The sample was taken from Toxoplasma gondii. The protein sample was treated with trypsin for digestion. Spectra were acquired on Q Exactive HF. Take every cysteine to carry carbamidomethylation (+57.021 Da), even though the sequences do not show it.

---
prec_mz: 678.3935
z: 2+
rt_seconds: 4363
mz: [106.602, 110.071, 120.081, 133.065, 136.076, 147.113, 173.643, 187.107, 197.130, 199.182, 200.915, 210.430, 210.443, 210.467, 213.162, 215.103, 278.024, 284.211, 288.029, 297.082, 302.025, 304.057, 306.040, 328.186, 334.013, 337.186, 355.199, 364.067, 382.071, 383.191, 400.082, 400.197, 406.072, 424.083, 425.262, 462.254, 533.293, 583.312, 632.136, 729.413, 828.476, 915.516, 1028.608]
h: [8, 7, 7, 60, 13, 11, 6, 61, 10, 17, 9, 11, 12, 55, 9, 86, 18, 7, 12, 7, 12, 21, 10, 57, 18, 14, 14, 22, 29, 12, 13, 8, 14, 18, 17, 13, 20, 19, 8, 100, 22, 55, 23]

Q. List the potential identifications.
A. DVLLSVPVASIDK (very high)

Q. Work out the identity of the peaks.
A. 729.41 = y7; 215.10 = b2; 187.11 = a2; 328.19 = b3; 915.52 = y9; 1028.61 = y10; 828.48 = y8; 533.29 = y5; 583.31 = internal-PVASID; 355.20 = internal-PVAS; 462.25 = y4; 147.11 = y1; 197.13 = internal-VP; 213.16 = internal-VL

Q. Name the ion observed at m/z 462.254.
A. That peak, m/z 462.254, is y4: the last 4 residues (SIDK), charge 1+.